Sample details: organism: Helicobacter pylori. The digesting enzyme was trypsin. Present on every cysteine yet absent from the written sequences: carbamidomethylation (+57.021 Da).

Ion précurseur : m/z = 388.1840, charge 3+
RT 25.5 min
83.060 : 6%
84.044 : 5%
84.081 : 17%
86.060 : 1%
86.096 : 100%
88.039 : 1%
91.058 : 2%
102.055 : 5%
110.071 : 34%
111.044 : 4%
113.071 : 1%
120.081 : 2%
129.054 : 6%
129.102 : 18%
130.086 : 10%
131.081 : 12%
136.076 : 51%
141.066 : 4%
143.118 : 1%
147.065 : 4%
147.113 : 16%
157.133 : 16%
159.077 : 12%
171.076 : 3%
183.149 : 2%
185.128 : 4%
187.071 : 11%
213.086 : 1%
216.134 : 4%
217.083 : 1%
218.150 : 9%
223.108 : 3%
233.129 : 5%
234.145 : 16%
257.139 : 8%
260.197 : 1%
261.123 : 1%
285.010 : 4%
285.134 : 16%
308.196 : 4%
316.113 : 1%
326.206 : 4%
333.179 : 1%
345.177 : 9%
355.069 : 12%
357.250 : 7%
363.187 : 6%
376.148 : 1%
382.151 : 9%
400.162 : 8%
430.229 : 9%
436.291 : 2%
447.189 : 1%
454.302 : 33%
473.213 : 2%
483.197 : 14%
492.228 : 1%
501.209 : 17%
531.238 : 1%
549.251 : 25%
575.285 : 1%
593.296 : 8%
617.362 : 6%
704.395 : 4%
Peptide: HFDTLGEESK, probability 0.99
Monoisotopic mass: 1161.5302 Da
Matched intensity: 61%
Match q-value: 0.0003
Observed mass: 1161.530 Da
Assignments: 84.044 -> Imm-E-18 | 84.081 -> Imm-K-17 | 86.096 -> Imm-L/I | 88.039 -> Imm-D | 102.055 -> Imm-E | 110.071 -> Imm-H | 120.081 -> Imm-F | 129.102 -> y1-18 | 130.086 -> y1-17 | 147.113 -> y1 | 159.077 -> internal GE-28 | 187.071 -> internal GE | 216.134 -> y2-18 | 217.083 -> internal DT | 234.145 -> y2 | 257.139 -> a2 | 285.134 -> b2 | 316.113 -> internal GEE | 345.177 -> y3-18 | 363.187 -> y3 | 382.151 -> b3-18 | 400.162 -> b3 | 473.213 -> a4 | 483.197 -> b4-18 | 492.228 -> y4 | 501.209 -> b4 | 531.238 -> y5-18 | 549.251 -> y5